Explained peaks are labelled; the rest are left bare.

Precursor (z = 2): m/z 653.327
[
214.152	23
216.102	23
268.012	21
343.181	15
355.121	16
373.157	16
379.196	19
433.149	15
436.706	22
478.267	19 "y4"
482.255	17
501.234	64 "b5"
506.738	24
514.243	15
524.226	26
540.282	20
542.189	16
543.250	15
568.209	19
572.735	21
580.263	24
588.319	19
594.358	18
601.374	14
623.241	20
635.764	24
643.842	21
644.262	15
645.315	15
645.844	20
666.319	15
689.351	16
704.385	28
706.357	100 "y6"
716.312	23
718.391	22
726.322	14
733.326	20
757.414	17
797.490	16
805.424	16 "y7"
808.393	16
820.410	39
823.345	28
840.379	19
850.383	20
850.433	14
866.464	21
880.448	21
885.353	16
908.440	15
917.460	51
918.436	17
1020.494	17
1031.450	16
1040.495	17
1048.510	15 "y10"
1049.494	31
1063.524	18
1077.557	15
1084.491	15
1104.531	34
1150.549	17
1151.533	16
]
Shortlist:
  (cam)-VTGADVPMPYAK, unlikely, 35%
Observed mass: 1304.639 Da

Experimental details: The biological material was derived from Mus musculus. The sample: method: nanoLC-MS/MS, timsTOF Pro. The enzyme used for digestion was trypsin.